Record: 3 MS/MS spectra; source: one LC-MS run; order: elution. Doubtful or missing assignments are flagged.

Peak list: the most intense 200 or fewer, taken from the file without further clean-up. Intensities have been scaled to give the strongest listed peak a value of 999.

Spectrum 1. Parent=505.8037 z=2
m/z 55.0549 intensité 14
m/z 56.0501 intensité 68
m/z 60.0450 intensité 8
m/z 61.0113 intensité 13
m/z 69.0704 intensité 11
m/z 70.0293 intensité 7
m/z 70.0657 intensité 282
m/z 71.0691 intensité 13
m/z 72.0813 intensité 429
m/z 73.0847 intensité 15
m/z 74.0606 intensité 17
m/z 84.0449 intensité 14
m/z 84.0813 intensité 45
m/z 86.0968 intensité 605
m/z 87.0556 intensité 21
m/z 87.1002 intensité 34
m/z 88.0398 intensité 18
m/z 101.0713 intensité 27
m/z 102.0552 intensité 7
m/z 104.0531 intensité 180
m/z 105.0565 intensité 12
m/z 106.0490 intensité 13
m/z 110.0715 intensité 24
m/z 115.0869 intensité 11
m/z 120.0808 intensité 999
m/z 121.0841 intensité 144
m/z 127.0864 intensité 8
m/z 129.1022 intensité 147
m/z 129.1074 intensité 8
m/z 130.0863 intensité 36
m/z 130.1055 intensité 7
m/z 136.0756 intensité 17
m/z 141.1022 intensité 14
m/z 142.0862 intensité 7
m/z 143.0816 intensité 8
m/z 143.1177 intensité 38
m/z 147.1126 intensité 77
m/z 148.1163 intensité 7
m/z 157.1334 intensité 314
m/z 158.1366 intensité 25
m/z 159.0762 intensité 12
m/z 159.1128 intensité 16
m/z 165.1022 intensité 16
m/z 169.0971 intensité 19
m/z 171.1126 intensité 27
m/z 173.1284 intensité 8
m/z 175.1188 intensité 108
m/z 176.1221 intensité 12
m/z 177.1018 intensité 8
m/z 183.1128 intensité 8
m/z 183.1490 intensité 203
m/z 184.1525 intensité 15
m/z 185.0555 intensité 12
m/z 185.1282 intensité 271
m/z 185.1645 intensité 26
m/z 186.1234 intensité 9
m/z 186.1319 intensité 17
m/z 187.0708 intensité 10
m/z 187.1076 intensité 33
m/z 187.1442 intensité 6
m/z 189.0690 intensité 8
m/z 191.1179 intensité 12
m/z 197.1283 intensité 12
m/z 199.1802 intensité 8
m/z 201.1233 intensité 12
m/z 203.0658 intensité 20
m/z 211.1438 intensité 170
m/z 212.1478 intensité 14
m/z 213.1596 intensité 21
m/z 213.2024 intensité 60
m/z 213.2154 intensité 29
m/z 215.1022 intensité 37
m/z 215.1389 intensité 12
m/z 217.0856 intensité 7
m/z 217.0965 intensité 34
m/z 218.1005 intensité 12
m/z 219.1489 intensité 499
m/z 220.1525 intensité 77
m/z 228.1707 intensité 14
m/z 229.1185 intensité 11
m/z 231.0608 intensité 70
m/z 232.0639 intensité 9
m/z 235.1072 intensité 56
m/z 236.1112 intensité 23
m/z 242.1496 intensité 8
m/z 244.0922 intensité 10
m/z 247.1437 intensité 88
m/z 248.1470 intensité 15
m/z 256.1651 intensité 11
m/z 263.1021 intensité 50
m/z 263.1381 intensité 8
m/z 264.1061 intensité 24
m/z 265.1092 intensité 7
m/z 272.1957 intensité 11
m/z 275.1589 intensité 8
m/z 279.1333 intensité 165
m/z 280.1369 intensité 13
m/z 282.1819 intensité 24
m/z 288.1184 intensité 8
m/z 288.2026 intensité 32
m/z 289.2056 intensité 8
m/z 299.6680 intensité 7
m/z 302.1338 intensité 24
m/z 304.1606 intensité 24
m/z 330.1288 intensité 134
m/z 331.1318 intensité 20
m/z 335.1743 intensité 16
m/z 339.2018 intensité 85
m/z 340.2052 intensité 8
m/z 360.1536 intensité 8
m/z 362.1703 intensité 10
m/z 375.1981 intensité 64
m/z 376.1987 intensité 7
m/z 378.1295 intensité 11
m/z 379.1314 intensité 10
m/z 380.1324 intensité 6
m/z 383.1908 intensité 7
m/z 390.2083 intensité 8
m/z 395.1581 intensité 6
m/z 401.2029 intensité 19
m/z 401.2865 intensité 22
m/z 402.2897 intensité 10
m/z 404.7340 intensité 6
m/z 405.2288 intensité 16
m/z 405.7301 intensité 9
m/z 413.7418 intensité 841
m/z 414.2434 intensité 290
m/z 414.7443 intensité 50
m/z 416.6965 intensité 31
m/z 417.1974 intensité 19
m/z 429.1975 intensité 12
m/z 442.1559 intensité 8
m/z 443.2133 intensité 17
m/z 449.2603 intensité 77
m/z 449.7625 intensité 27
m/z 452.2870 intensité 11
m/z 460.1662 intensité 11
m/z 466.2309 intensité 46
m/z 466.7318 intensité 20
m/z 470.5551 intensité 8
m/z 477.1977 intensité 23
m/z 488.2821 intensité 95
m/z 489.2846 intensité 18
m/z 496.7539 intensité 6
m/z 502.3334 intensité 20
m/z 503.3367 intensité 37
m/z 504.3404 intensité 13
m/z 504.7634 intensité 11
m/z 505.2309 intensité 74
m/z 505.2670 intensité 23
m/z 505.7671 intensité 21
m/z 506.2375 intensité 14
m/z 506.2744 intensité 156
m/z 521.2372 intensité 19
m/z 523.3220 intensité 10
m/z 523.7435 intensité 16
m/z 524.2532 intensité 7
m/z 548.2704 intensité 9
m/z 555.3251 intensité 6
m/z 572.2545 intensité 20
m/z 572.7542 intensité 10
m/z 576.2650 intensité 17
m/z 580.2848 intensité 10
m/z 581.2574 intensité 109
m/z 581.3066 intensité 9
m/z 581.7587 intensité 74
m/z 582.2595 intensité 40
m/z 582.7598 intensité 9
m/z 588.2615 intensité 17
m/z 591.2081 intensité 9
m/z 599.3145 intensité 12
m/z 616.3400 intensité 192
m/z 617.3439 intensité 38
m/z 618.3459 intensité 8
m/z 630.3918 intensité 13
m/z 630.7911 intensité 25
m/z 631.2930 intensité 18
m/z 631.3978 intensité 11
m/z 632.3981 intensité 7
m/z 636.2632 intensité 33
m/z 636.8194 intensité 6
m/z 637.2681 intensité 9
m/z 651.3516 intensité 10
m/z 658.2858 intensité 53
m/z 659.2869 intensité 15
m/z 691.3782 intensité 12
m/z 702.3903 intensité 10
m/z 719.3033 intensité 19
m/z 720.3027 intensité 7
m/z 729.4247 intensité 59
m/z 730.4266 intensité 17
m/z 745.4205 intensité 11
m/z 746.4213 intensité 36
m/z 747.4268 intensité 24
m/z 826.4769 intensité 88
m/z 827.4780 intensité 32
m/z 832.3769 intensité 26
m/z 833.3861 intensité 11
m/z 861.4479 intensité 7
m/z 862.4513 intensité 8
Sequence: IAPLQLAER, probability 99%
Fragment ions: [(70.0657, "immonium P"), (71.0691, "immonium P 13C"), (84.0449, "immonium E-H2O"), (86.0968, "immonium L/I"), (87.1002, "immonium L/I 13C"), (101.0713, "immonium Q"), (102.0552, "immonium E"), (157.1334, "a2"), (158.1366, "a2 13C"), (175.1188, "y1"), (176.1221, "y1 13C"), (185.1282, "b2"), (186.1319, "b2 13C"), (282.1819, "b3"), (299.6680, "y5-H2O^2"), (304.1606, "y2"), (339.2018, "int. PLQ"), (340.2052, "int. PLQ 13C"), (375.1981, "y3"), (376.1987, "y3 13C"), (404.7340, "y7-H2O^2"), (405.2288, "y7-NH3^2"), (405.7301, "y7-NH3^2 13C"), (413.7418, "y7^2"), (414.2434, "y7^2 13C"), (414.7443, "y7^2 13C2"), (449.2603, "y8^2"), (449.7625, "y8^2 13C"), (452.2870, "int. PLQL"), (488.2821, "y4"), (489.2846, "y4 13C"), (523.3220, "b5"), (599.3145, "y5-NH3"), (616.3400, "y5"), (617.3439, "y5 13C"), (618.3459, "y5 13C2"), (729.4247, "y6"), (730.4266, "y6 13C"), (826.4769, "y7"), (827.4780, "y7 13C")]
Probably mixed in: FDDQTLLR (2+, m/z 504.26): b2 263.1021, y2 288.2026, b3 378.1295, y3 401.2865, y4 502.3334, y5 630.3918, y6 745.4205

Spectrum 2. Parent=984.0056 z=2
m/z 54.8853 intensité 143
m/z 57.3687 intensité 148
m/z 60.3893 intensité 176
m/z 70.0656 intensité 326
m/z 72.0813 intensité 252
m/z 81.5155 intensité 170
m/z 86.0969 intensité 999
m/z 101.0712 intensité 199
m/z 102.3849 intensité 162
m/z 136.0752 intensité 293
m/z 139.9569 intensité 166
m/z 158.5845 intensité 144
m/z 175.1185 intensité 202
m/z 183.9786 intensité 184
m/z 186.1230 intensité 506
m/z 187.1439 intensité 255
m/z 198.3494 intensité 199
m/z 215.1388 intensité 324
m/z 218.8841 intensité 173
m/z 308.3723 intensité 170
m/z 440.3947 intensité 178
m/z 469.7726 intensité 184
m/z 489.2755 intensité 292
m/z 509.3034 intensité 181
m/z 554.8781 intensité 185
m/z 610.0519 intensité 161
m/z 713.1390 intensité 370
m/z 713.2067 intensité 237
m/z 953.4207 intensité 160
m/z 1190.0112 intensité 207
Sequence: ITGSGC[+57.0215]QLGSVIASFAATAR, probability 60%; anything else, probability 40%
Fragment ions: [(72.0813, "immonium V"), (86.0969, "immonium L/I"), (101.0712, "immonium Q"), (175.1185, "y1"), (187.1439, "a2"), (215.1388, "b2"), (489.2755, "y5")]

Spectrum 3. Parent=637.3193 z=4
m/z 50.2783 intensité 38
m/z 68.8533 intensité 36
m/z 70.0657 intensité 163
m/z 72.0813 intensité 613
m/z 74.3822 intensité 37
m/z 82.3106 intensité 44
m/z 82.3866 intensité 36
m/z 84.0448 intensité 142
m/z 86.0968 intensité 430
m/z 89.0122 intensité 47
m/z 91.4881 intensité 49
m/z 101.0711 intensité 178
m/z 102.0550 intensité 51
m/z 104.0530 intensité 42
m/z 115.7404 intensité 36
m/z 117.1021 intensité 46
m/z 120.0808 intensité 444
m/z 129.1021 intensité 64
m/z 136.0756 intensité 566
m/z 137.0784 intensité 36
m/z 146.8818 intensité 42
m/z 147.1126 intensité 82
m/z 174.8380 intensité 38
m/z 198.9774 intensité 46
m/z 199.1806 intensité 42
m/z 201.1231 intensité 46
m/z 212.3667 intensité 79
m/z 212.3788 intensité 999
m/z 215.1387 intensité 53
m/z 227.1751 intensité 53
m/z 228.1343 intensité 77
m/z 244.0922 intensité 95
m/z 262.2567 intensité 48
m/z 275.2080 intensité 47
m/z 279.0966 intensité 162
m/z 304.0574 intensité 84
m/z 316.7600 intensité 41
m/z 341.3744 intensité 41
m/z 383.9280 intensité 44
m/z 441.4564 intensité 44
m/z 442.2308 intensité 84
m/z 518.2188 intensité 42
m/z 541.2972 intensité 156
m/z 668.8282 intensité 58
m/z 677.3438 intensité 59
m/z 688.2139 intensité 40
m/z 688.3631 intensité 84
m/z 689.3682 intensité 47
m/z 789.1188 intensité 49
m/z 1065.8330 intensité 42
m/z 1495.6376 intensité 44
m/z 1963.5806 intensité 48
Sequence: VPTSGVFYDQVQADFGGFENLKK, probability 90%
Fragment ions: [(70.0657, "immonium P"), (72.0813, "immonium V"), (84.0448, "immonium E-H2O"), (86.0968, "immonium L/I"), (101.0711, "immonium Q"), (102.0550, "immonium E"), (120.0808, "immonium F"), (129.1021, "y1-H2O"), (136.0756, "immonium Y"), (137.0784, "immonium Y 13C"), (147.1126, "y1"), (228.1343, "int. QV"), (244.0922, "int. DQ"), (275.2080, "y2"), (279.0966, "int. YD"), (442.2308, "b5"), (541.2972, "b6"), (668.8282, "y12-NH3^2"), (677.3438, "y12^2"), (688.3631, "b7"), (689.3682, "b7 13C")]

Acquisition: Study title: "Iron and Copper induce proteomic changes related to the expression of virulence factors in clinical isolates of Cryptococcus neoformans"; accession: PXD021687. The sample derives from Cryptococcus neoformans VNI. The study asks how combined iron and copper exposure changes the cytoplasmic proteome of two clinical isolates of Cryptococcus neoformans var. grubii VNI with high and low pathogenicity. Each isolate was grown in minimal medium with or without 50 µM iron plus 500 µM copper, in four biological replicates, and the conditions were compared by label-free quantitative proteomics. The sample: strain: clinical isolate 2807 (VNI); material: cytoplasmic protein extract of yeast cells; medium: minimal medium. Proteins were cut into peptides with trypsin. Instrument | Q Exactive HF.